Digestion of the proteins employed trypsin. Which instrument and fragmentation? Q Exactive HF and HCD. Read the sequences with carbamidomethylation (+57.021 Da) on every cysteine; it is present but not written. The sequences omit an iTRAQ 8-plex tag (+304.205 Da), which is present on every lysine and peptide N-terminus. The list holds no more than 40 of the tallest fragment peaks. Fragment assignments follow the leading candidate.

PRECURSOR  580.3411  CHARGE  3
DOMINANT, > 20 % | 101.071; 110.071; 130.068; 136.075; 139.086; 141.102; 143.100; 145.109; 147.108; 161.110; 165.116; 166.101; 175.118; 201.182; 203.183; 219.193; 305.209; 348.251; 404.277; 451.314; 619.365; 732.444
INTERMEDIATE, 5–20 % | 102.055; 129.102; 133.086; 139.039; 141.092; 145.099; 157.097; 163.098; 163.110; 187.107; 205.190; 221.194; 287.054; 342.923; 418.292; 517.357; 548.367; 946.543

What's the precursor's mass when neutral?
From (m/z − 1.00728) × 3 we get 1738.001 Da.

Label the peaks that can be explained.
- immonium E, 102.055
- cleaved tag, 305.209
- b1, 404.277
- y1, 451.314
- b3, 619.365
- b4, 732.444
- b6, 946.543

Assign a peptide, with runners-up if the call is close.
#1 VTNLVDVNEK | 98%

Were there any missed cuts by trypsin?
No, none.

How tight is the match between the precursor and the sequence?
m/z (calc) = 580.3435; error = -4.1 ppm.

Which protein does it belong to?
Eukaryotic translation initiation factor 3 subunit C (eIF3c, A1ZAX1), residues 829 to 838.

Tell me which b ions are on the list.
b1, b3, b4 and b6.